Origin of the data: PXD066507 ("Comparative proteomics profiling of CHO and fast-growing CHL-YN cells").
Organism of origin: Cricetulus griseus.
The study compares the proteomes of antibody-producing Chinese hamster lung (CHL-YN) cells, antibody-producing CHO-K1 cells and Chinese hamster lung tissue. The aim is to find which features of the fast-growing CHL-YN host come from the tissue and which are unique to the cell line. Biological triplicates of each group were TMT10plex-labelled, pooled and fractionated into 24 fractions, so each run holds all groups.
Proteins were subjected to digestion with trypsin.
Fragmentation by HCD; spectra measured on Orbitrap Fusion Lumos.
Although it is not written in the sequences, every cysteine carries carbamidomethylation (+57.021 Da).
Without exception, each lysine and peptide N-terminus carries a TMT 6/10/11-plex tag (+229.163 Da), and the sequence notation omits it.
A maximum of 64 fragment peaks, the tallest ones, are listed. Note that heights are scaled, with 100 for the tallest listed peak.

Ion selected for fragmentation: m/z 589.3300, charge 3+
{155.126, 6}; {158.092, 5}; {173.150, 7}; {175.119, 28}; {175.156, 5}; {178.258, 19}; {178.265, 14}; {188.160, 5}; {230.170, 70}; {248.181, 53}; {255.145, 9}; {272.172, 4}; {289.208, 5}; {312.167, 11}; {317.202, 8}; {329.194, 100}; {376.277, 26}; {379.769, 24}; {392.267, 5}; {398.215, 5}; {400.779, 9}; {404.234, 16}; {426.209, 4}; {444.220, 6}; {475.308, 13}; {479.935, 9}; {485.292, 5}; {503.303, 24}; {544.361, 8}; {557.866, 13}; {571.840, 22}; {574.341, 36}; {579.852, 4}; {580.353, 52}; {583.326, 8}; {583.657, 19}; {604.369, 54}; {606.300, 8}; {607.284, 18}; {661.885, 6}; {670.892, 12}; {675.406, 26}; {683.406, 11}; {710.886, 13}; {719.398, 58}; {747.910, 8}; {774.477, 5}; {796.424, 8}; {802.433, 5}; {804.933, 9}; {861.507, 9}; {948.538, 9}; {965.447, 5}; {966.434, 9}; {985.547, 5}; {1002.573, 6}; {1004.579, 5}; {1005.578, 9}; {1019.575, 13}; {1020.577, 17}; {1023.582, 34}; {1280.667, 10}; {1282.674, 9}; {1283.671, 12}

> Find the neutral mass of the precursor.
Taking the proton mass 1.00728 off the m/z and then multiplying by 3 gives 1764.968 Da.

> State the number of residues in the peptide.
Residue count: 11.

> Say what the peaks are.
y(1)+ at 175.119, y(2)+ at 272.172, y(3)+ at 329.194, y(4)+ at 444.220, y(5)+ at 607.284, y(8)+ at 966.434, b(3)++ at 400.779, b(6)++ at 580.353, b(7)++ at 661.885, b(8)++ at 719.398, b(9)++ at 747.910, y(1)-NH3+ at 158.092, y(2)-NH3+ at 255.145, y(3)-NH3+ at 312.167, y(4)-H2O+ at 426.209, b(3)-NH3++ at 392.267, b(6)-NH3++ at 571.840, b(8)-NH3++ at 710.886, precursor-H2O+++ at 583.326, precursor-NH3+++ at 583.657, whole tag at 230.170

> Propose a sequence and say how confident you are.
KGRPFDYN[+0.9840]GPR
Estimated confidence: very high

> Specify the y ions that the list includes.
y1, y2, y3, y4, y5 and y8.

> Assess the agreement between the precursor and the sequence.
The m/z calculates to 589.3298, so the error is +0.3 ppm.